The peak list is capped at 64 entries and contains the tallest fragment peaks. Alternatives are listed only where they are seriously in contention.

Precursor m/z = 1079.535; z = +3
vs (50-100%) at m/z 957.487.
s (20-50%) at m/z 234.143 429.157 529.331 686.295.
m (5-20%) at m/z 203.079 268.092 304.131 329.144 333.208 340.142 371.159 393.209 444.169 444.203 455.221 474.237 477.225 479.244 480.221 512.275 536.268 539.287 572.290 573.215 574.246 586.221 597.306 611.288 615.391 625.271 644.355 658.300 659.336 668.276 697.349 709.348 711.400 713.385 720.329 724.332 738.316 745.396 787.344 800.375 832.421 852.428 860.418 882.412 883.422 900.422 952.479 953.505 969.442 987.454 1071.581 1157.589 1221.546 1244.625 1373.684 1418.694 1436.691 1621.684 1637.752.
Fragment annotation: y2 234.143; y3 333.208; y5 529.331; y6 644.355; y7 745.396; y8 860.418; y9 957.487; y9++ 479.244; y11 1157.589; y12 1244.625; y13 1373.684; b4 329.144; b5 444.169; b6 573.215; b7 686.295; b8 787.344; b9 900.422; b10 987.454; b12 1221.546; b16 1637.752; b7-H2O 668.276; b9-H2O 882.412; b10-H2O 969.442; a7 658.300; TMA internal 304.131; PDTD internal 429.157
Likeliest peptide: GGVDDEITLSAYITMALLESSLPDTDPVVSK (secure)
Mods: none
Molecular formula: C141H230N32O52S
Monoisotopic mass: 3235.6058 Da
Bonds covered: 19 of 30
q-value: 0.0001
Stretches of unproven order: G1-D4, A11-Y12, I13-A16, S21-L22, P27-V28, S30-K31

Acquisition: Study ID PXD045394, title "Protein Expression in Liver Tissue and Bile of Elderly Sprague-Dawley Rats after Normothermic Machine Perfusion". This sample is of Rattus norvegicus origin. Recorded for this sample: strain: Sprague-Dawley; material: liver tissue. Cleavage enzyme: trypsin. Spectra from impact II.